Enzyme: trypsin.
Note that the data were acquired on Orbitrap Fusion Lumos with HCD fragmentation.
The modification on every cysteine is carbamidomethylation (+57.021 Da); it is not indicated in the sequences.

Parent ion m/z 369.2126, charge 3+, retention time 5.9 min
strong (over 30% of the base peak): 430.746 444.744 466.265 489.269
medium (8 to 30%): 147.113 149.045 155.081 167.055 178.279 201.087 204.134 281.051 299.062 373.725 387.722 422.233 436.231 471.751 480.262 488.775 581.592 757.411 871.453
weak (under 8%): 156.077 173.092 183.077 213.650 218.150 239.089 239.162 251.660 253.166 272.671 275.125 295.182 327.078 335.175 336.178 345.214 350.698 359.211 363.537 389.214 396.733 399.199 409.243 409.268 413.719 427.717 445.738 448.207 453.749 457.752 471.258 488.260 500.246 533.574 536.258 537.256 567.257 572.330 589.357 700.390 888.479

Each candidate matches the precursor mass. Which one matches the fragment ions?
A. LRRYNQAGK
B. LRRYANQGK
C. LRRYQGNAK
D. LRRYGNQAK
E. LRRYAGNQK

C, that is, LRRYQGNAK. Number of matched b and y ions: 6 for A, 7 for B, 11 for C, 8 for D and 7 for E.

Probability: 99%
Identified fragments: 147.113: y1, 218.150: y2, 389.214: y4, 213.650: b3^2, 589.357: b4, 295.182: b4^2, 359.211: b5^2, 387.722: b6^2, 888.479: b7, 444.744: b7^2, 480.262: b8^2, 500.246: y5-NH3, 488.260: y8-NH3^2, 253.166: b2-NH3, 409.268: b3-NH3, 572.330: b4-NH3, 700.390: b5-NH3, 350.698: b5-NH3^2, 757.411: b6-NH3, 871.453: b7-NH3, 436.231: b7-NH3^2, 471.258: b8-H2O^2, 471.751: b8-NH3^2, 363.537: prec-NH3^3